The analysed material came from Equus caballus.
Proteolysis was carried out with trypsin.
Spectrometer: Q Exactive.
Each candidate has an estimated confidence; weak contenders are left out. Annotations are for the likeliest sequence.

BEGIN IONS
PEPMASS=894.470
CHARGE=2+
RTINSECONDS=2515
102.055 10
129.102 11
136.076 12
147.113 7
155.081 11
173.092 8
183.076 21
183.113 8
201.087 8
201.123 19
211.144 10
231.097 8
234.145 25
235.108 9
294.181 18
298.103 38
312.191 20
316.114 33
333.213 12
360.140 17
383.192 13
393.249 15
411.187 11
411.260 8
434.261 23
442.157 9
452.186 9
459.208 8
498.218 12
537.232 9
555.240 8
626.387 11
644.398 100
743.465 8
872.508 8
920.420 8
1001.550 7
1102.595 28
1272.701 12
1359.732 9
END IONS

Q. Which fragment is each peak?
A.
147.113,y1
234.145,y2
333.213,y3
434.261,y4
644.398,y6
743.465,y7
872.508,y8
1001.550,y9
1102.595,y10
1272.701,y12
1359.732,y13
201.087,b2
316.114,b3
129.102,y1-H2O
626.387,y6-H2O
183.076,b2-H2O
298.103,b3-H2O
411.187,b4-H2O
498.218,b5-H2O
555.240,b6-H2O
102.055,a1
173.092,a2
183.113,int(LS-H2O)
201.123,int(LS)
211.144,int(PL)
231.097,int(TE)
294.181,int(PLT-H2O)
312.191,int(PLT)
360.140,int(TEE)
411.260,int(VPLT)
459.208,int(TEEV)

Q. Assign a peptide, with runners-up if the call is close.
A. EADLSGITEEVPLTVSK
Estimated confidence: confident, 98%
Lower-ranked matches: none